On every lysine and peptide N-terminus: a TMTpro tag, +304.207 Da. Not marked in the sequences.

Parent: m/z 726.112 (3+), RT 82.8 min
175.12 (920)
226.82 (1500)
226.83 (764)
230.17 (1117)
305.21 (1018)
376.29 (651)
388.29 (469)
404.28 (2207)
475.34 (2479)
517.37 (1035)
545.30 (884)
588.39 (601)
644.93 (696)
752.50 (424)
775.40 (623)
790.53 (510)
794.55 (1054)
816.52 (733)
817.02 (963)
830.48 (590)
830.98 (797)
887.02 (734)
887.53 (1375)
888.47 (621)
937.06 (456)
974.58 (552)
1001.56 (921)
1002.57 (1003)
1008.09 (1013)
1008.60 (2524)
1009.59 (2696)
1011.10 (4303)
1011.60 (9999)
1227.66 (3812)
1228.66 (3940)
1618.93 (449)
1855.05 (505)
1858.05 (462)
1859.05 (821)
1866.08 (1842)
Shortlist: {"VLKPELLTEIAGER": "near certain, 99%"}
Formula: C86[13C]14H172N20[15N]4O28
Cleavages seen: 8 of 13
Neutral mass: 2175.314 Da
Peak labels:
175.12 (920) [y1]
226.82 (1500) [?]
226.83 (764) [?]
230.17 (1117) [?]
305.21 (1018) [cleaved tag]
376.29 (651) [a1]
388.29 (469) [?]
404.28 (2207) [b1]
475.34 (2479) [b3++]
517.37 (1035) [b2]
545.30 (884) [y5]
588.39 (601) [b5++]
644.93 (696) [b6++]
752.50 (424) [?]
775.40 (623) [y7]
790.53 (510) [?]
794.55 (1054) [?]
816.52 (733) [b9++]
817.02 (963) [b9++ 13C]
830.48 (590) [y12++]
830.98 (797) [y12++ 13C]
887.02 (734) [y13++]
887.53 (1375) [y13++ 13C]
888.47 (621) [y8]
937.06 (456) [?]
974.58 (552) [?]
1001.56 (921) [y9]
1002.57 (1003) [y9 13C]
1008.09 (1013) [?]
1008.60 (2524) [?]
1009.59 (2696) [?]
1011.10 (4303) [?]
1011.60 (9999) [?]
1227.66 (3812) [y11]
1228.66 (3940) [y11 13C]
1618.93 (449) [?]
1855.05 (505) [?]
1858.05 (462) [?]
1859.05 (821) [?]
1866.08 (1842) [?]

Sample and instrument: enzyme=trypsin. Analysis was carried out on Orbitrap Fusion Lumos.